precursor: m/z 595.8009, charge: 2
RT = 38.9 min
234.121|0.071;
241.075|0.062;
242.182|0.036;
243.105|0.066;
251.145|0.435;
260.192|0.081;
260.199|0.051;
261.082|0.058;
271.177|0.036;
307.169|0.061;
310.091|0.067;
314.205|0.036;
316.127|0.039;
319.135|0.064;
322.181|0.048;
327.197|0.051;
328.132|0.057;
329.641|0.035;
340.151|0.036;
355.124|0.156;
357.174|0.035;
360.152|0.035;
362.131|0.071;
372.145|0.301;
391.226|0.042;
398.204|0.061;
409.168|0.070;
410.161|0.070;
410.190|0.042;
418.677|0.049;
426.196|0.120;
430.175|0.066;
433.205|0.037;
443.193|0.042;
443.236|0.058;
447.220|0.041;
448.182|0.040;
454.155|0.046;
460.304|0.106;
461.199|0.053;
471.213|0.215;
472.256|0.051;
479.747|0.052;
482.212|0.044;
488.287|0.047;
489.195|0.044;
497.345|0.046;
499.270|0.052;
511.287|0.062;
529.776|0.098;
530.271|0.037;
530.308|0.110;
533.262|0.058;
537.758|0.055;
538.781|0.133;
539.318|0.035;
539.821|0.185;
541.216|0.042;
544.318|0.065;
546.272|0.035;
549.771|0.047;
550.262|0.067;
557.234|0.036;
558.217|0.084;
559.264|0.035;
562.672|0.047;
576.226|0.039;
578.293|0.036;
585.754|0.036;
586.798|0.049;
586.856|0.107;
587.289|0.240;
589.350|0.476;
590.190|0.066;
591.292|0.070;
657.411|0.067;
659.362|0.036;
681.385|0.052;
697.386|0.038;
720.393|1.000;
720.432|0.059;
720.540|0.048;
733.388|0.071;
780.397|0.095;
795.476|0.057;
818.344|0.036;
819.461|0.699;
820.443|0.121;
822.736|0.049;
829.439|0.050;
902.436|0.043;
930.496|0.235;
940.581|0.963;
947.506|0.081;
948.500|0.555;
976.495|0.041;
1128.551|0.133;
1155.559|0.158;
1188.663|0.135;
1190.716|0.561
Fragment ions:
y2: 260.20
y4: 460.30
y5: 589.35
y6: 720.39
y7: 819.46
y8: 948.50
y9²⁺: 538.78
b2: 243.11
b3: 372.15
b4: 471.21
b7: 818.34
y2-H2O: 242.18
y8-H2O: 930.50
y9-H2O²⁺: 529.78
y9-NH3²⁺: 530.27
b3-NH3: 355.12
precursor-H2O²⁺: 586.80
precursor-NH3²⁺: 587.29
internal SIL: 314.21
internal QEV: 357.17
internal EVME: 489.20
Putative IDs: {"[+57.0215]-GQEVMESILK": "very likely, 85%"}
PTMs: carbamidomethylation on the N-terminus | Theoretical neutral mass: 1189.6013 Da | Precursor mass error: -11.8 ppm | Share of listed intensity explained: 41% | Backbone bonds with an ion: 8 of 9 | Precursor neutral mass: 1189.587 Da

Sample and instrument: Digested with trypsin.